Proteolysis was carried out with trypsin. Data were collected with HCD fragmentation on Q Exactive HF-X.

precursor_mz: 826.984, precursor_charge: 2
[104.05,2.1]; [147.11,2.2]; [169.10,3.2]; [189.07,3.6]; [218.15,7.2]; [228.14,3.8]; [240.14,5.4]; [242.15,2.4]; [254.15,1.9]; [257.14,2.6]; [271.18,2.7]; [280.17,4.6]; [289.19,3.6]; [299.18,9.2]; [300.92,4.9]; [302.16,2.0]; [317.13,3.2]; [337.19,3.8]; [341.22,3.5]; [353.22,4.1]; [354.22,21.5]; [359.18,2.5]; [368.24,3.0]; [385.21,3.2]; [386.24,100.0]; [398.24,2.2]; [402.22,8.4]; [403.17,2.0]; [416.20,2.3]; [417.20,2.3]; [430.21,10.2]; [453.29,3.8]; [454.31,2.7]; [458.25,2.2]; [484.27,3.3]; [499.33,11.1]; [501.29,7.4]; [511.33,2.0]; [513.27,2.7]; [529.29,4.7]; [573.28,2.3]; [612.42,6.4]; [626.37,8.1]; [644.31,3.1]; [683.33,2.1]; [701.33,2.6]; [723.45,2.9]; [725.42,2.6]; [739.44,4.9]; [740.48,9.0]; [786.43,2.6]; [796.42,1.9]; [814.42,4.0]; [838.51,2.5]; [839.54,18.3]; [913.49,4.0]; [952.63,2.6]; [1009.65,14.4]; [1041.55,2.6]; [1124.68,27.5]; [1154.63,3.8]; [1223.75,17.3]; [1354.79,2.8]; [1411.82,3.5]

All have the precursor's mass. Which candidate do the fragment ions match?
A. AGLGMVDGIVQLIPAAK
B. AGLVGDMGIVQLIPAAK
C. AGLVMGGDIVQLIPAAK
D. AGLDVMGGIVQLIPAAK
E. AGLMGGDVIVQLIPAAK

It's A: AGLGMVDGIVQLIPAAK.

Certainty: almost certain
Identified fragments:
mz,ion
104.05,imm. M
147.11,y1
169.10,internal PA
189.07,internal GM
218.15,y2
228.14,internal VQ
240.14,internal PAA
242.15,b3
271.18,y3-18
289.19,y3
299.18,b4
302.16,internal LGM
341.22,internal IVQ
353.22,internal IPAA
359.18,internal GLGM
368.24,y4-18
386.24,y4
398.24,internal GIVQ
402.22,a5
403.17,internal GMVD
430.21,b5
454.31,internal IVQL
499.33,y5
501.29,a6
529.29,b6
612.42,y6
644.31,b7
683.33,b8-18
701.33,b8
723.45,y7-17
740.48,y7
786.43,a9
814.42,b9
839.54,y8
913.49,b10
952.63,y9
1009.65,y10
1041.55,b11
1124.68,y11
1154.63,b12
1223.75,y12
1354.79,y13
1411.82,y14